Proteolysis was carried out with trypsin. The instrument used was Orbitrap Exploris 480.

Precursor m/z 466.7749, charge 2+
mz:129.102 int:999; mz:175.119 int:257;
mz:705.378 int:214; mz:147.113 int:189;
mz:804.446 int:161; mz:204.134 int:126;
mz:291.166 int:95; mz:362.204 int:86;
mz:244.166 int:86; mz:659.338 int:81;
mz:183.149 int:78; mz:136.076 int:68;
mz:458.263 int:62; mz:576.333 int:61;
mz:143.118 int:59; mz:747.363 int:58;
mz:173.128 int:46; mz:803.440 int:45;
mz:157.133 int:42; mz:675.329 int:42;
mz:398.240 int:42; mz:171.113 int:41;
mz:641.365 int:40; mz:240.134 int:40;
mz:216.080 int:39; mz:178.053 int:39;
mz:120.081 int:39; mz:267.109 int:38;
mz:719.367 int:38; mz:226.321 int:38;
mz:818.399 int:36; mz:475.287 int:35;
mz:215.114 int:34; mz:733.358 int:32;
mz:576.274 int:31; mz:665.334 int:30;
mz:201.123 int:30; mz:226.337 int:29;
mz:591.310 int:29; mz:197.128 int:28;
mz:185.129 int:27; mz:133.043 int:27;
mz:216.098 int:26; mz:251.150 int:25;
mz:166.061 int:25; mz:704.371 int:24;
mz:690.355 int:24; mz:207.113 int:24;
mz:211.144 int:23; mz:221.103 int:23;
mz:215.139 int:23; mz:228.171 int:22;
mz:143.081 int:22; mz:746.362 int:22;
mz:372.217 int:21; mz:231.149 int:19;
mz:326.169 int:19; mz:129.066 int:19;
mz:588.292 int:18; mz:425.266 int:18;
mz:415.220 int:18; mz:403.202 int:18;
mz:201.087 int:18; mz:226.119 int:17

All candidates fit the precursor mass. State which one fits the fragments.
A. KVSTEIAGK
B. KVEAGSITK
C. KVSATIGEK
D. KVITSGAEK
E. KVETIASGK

Answer: E (KVETIASGK). Matching b and y ions: 5 for A, 5 for B, 4 for C, 4 for D and 10 for E.

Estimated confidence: confident, 99%
Peak identities:
y1-H2O 129.102
y1 147.113
y2 204.134
b2-NH3 211.144
int ASG 216.098
b2 228.171
y3 291.166
y4 362.204
int ETIA 415.220
b4 458.263
y5 475.287
y6 576.333
y7 705.378
y8 804.446